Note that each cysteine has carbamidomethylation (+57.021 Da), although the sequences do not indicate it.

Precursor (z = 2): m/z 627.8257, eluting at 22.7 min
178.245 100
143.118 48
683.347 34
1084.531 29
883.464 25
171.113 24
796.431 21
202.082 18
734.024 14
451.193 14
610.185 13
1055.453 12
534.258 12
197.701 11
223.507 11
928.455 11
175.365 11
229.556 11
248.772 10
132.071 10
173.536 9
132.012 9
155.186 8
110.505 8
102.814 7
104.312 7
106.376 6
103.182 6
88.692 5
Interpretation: GLSNSLDANHVK
Certainty: probable, 90%
Modifications: none
Elemental formula: C52H87N17O19
Calculated mass: 1253.6364 Da
Mass error: +0.3 ppm
Intensity explained: 38%
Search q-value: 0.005
Termini: one end was not made by the enzyme
Annotated peaks:
m/z 143.118: a2
m/z 683.347: y6
m/z 1084.531: y10
m/z 883.464: y8
m/z 171.113: b2
m/z 796.431: y7
m/z 534.258: y10-NH3++

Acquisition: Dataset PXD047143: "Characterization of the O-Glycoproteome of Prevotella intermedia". The sample was sourced from Prevotella intermedia ATCC 25611 = DSM 20706. Sample conditions: strain: ATCC 25611. Peptides were generated by digestion with trypsin. Run on Orbitrap Fusion Lumos.